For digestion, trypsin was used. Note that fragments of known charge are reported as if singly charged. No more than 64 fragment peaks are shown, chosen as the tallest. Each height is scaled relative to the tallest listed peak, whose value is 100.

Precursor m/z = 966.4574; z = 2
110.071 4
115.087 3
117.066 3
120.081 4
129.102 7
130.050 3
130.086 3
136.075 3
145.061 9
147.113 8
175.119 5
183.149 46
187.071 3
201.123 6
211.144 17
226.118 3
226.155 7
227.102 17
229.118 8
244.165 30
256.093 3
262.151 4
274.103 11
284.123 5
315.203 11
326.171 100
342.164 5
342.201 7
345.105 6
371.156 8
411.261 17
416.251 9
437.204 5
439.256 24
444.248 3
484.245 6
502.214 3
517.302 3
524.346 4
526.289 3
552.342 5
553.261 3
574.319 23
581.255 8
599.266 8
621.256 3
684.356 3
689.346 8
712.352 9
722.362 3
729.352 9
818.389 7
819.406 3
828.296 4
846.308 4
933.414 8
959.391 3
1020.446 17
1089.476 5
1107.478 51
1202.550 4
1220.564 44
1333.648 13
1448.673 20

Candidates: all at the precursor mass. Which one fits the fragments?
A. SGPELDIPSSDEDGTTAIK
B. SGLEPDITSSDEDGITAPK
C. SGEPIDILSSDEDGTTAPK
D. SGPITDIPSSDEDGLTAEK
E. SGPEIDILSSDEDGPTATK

Answer: C, SGEPIDILSSDEDGTTAPK.

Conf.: secure
Matched peaks:
a2 117.066
y1-18 129.102
y1-17 130.086
b2 145.061
y1 147.113
internal PI-28 183.149
internal GE 187.071
internal LS 201.123
internal PI 211.144
y2-18 226.155
internal EP 227.102
internal ID 229.118
y2 244.165
b3-18 256.093
b3 274.103
internal GEP 284.123
y3 315.203
internal PID 326.171
internal IDI 342.201
b4 371.156
y4 416.251
internal PIDI 439.256
b5 484.245
y10-17(2+) 502.214
y5 517.302
internal PIDIL 552.342
y6 574.319
b6-18 581.255
b6 599.266
a7 684.356
y7 689.346
b7 712.352
y8 818.389
y9 933.414
y10 1020.446
y11-18 1089.476
y11 1107.478
y12-18 1202.550
y12 1220.564
y13 1333.648
y14 1448.673